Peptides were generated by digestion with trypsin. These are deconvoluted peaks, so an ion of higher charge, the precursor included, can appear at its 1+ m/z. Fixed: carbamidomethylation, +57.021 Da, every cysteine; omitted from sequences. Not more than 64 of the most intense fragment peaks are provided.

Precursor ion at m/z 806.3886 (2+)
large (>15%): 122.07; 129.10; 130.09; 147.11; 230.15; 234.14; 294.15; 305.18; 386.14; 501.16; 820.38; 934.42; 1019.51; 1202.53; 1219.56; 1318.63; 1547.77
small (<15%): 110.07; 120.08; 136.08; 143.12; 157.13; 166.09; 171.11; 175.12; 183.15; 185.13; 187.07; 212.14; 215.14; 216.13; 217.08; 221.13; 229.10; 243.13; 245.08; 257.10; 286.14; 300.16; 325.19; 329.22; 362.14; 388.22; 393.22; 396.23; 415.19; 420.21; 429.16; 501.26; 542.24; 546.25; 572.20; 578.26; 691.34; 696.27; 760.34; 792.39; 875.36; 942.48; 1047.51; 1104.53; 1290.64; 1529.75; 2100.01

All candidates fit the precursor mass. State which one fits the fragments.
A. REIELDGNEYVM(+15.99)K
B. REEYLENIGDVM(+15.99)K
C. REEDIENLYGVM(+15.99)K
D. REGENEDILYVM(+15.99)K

B

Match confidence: 99%
Marked peaks: 147.11 y(1) | 294.15 y(2) | 393.22 y(3) | 792.39 y(7) | 415.19 b(3) | 578.26 b(4) | 691.34 b(5) | 820.38 b(6) | 934.42 b(7) | 1047.51 b(8) | 1104.53 b(9) | 1219.56 b(10) | 1318.63 b(11) | 129.10 y(1)-H2O | 130.09 y(1)-NH3 | 230.15 y(2)-CH4SO | 329.22 y(3)-CH4SO | 501.26 y(5)-CH4SO | 1202.53 b(10)-NH3 | 1019.51 a(8) | 1290.64 a(11) | 286.14 int(IGD) | 362.14 int(DVM(+15.99)) | 136.08 imm. Y